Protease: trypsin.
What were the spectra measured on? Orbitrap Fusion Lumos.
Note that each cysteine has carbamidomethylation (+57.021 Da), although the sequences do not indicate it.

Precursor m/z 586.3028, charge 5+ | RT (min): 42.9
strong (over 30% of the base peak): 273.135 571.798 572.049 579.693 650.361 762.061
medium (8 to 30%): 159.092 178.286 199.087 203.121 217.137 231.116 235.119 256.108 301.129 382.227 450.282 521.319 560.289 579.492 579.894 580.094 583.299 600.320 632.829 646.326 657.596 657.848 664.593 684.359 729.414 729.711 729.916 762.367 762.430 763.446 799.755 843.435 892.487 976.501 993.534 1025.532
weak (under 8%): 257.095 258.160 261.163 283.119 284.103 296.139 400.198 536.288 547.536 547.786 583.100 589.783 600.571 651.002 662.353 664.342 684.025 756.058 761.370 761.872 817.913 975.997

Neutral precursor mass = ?
Mass (neutral) 2926.478 Da, computed as (m/z − 1.00728) × 5.

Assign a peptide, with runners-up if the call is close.
NWVMIPHVTHFDKTDITELEAFRK
Certainty: near certain, 99%
Close rivals: nothing close

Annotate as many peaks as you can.
159.092 [immonium W], 203.121 [int. VM-28], 231.116 [int. VM], 235.119 [int. PH], 261.163 [y4^2+], 273.135 [a2], 283.119 [b2-18], 284.103 [b2-17], 301.129 [b2], 382.227 [y6^2+], 400.198 [b3], 450.282 [y3], 521.319 [y4], 650.361 [y5], 651.002 [y16^3+], 684.025 [y17^3+], 684.359 [y17^3+ 13C], 729.711 [y18^3+], 762.061 [y19^3+], 763.446 [y6], 799.755 [y20^3+], 843.435 [y21^3+], 892.487 [y7], 975.997 [y16^2+], 976.501 [y8-17], 993.534 [y8], 1025.532 [y17^2+]